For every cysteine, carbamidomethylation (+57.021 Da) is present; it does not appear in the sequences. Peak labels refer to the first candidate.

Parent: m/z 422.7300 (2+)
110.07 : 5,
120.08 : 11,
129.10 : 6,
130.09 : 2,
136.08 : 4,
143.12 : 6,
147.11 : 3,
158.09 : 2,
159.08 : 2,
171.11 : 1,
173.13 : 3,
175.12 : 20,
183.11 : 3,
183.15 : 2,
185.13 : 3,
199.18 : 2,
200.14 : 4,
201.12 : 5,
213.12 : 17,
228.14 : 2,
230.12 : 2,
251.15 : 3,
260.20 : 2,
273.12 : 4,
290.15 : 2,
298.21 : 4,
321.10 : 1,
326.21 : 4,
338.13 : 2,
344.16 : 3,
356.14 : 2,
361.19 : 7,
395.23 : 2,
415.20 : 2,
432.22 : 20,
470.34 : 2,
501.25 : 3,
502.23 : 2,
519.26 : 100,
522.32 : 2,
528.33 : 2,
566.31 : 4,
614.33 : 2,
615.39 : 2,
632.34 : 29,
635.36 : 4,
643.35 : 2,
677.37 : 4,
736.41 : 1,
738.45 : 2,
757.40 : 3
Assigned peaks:
y(1)	175.12
y(2)	290.15
y(3)	361.19
y(4)	432.22
y(5)	519.26
y(6)	632.34
b(2)	213.12
b(3)	326.21
y(1)-NH3	158.09
y(2)-NH3	273.12
y(3)-NH3	344.16
y(4)-NH3	415.20
y(5)-H2O	501.25
y(5)-NH3	502.23
y(6)-H2O	614.33
b(4)-H2O	395.23
a(2)	185.13
a(3)	298.21
internal SA	159.08
internal IS-CO	173.13
internal IS-H2O	183.11
internal IS	201.12
internal SAA	230.12
Best candidate: (ac)-GIISAADR
Estimated confidence: probable
Mods: acetylation on the N-terminus; Elemental formula: C35H61N11O13; Precursor error: +0.5 ppm; Matched intensity: 73%; Bond coverage: 6 of 7; Protein match: Uridine 5'-monophosphate synthase (UMPS, P11172); Position in protein: 452-459; Species: Homo sapiens

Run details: This sample is of Homo sapiens origin. Digest: trypsin. Ion dissociation was performed by HCD.